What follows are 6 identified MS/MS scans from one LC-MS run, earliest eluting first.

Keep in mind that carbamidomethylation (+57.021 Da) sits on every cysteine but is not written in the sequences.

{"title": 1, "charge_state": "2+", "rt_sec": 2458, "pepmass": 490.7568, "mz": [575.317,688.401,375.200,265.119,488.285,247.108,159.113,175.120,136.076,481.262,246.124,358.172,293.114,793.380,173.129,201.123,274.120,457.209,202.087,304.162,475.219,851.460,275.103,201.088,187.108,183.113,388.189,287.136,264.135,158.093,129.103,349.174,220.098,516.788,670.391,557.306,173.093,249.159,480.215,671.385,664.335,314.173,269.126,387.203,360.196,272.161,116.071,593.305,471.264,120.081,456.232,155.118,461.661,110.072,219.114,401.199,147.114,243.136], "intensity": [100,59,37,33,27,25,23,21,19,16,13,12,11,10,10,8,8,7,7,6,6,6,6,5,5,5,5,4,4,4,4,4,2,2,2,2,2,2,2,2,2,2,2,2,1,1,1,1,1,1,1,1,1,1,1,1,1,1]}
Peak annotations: 175.120: y1 +R, 304.162: y2 +E, 375.200: y3 +A, 488.285: y4 +I, 575.317: y5 +S, 688.401: y6 +L, 851.460: y7 +Y, 293.114: b2 +Q[Deamidated]Y, 158.093: y1-NH3, 287.136: y2-NH3, 358.172: y3-NH3, 557.306: y5-H2O, 670.391: y6-H2O, 275.103: b2-H2O, 388.189: b3-H2O, 475.219: b4-H2O, 265.119: a2, 173.093: int AE-CO, 173.129: int LS-CO, 183.113: int LS-H2O, 201.088: int AE, 201.123: int LS, 272.161: int SIA, 314.173: int IAE, 136.076: imm. Y
Top candidate: Q[Deamidated]YLSIAER (98%)

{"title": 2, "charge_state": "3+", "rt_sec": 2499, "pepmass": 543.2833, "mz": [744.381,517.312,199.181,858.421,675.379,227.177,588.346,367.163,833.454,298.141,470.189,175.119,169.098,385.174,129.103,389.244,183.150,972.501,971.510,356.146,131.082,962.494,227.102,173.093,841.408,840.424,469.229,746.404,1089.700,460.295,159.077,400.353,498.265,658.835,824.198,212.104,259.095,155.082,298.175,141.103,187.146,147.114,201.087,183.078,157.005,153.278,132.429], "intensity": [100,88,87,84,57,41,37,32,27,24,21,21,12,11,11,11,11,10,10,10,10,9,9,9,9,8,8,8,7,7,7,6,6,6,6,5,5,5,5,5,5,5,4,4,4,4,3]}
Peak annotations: 175.119: y1 +R, 389.244: y3 +TL, 460.295: y4 +A, 517.312: y5 +G, 588.346: y6 +A, 675.379: y7 +S, 746.404: y8 +A, 833.454: y9 +S, 962.494: y10 +E, 201.087: b2 +EA, 385.174: b4 +SP, 498.265: b5 +L, 183.078: b2-H2O, 367.163: b4-H2O, 173.093: a2, 298.141: int PAE, 298.175: int SPL
Top candidate: EASPLPAESASAGATLR (99%)

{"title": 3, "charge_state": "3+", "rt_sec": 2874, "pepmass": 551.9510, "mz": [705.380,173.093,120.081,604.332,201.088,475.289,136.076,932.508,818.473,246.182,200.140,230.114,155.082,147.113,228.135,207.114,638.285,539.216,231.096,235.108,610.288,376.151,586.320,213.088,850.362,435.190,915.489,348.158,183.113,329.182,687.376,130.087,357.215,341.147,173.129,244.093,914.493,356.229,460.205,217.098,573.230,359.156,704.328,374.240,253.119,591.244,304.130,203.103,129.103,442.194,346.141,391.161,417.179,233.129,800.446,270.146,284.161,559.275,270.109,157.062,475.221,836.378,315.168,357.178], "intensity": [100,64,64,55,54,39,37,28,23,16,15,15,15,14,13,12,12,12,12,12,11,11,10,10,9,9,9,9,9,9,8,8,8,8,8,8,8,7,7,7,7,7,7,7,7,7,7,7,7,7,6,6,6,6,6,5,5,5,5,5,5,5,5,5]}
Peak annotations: 147.113: y1 +K, 246.182: y2 +V, 374.240: y3 +Q, 475.289: y4 +T, 604.332: y5 +E, 705.380: y6 +T, 932.508: y8 +NL, 201.088: b2 +AE, 348.158: b3 +F, 435.190: b4 +S, 836.378: b8, 129.103: y1-H2O, 130.087: y1-NH3, 356.229: y3-H2O, 357.215: y3-NH3, 586.320: y5-H2O, 687.376: y6-H2O, 800.446: y7-H2O, 914.493: y8-H2O, 915.489: y8-NH3, 417.179: b4-H2O, 591.244: b6-H2O, 704.328: b7-H2O, 173.093: a2, 200.140: int LN-CO, 203.103: int TE-CO, 207.114: int FS-CO, 213.088: int TE-H2O, 217.098: int FS-H2O, 228.135: int LN, 230.114: int TQ, 231.096: int TE, 235.108: int FS, 315.168: int SLN, 329.182: int NLT, 341.147: int ETQ-H2O, 359.156: int ETQ, 460.205: int TETQ, 120.081: imm. F
Top candidate: AEFSSSLNLTETQVK (99%)

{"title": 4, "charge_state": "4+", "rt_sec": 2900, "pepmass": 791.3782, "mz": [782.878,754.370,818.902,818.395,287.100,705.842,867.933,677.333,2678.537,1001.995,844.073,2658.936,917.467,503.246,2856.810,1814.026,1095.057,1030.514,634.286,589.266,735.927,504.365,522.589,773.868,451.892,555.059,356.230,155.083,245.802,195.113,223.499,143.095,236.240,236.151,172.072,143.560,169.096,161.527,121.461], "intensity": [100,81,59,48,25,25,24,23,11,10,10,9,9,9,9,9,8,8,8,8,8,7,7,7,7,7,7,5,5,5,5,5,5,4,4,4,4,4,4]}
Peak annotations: 677.333: y14 2+, 451.892: y14 3+, 705.842: y15 2+ +G, 754.370: y16 2+ +P, 503.246: y16 3+, 782.878: y17 2+ +G, 818.395: y18 2+ +A, 867.933: y19 2+ +V, 917.467: y20 2+ +V, 172.072: b2 +GN, 287.100: b3 +D, 634.286: b6 +LFS, 773.868: y17-H2O 2+, 155.083: int GP, 169.096: int PA, 818.902: y18 2+ M+1
Top candidate: GNDLFSPDEEGPAVVAGPGPGPGGAEGAAEERR (90%)

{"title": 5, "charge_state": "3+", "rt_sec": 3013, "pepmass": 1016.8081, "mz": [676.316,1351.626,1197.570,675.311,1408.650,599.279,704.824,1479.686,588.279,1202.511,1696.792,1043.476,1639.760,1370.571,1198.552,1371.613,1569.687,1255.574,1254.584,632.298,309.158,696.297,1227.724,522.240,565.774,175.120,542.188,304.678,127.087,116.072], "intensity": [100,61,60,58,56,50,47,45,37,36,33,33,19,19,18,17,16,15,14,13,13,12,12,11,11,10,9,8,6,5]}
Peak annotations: 175.120: y1 +R, 632.298: y6, 1043.476: y11, 522.240: y11 2+, 1197.570: y13 +PG, 599.279: y13 2+, 1254.584: y14 +G, 1351.626: y15 +P, 676.316: y15 2+, 1408.650: y16 +G, 704.824: y16 2+, 1479.686: y17 +A, 1569.687: b15, 309.158: int GPGP
Top candidate: [Acetyl]-GNDLFSPDEEGPAVVAGPGPGPGGAEGAAEER (90%)

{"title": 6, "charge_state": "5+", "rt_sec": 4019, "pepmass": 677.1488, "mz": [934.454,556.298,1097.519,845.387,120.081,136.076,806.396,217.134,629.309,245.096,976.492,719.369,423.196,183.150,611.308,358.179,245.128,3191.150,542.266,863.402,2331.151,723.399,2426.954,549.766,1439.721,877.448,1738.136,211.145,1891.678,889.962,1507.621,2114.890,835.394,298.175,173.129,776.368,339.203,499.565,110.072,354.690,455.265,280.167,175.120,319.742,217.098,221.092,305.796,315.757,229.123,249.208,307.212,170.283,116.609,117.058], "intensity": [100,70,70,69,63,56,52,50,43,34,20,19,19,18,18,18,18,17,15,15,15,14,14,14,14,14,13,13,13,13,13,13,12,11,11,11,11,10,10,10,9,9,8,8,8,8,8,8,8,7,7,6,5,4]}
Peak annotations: 175.120: y1 +R, 556.298: y4 +PFH, 719.369: y5 +Y, 806.396: y6 +S, 877.448: y7 +A, 934.454: y8 +G, 1097.519: y9 +Y, 1439.721: y13, 245.096: b2 +PM[Oxidation], 358.179: b3 +L, 542.266: b5 +PS, 776.368: b7 +SF, 863.402: b8 +S, 976.492: b9 +L, 845.387: b8-H2O, 217.098: a2, 183.150: int LP-CO, 211.145: int LP, 217.134: int PF-CO, 221.092: int YG, 245.128: int PF, 280.167: int LPS-H2O, 298.175: int LPS, 339.203: int PLQ, 455.265: int LPFP, 110.072: imm. H, 120.081: imm. F, 136.076: imm. Y
Top candidate: PM[Oxidation]LPSSFSLPFPISSPLQAASIYGASYPFHR (90%)

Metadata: Organism of origin: Homo sapiens. Digestion: trypsin. How were the ions fragmented? By HCD.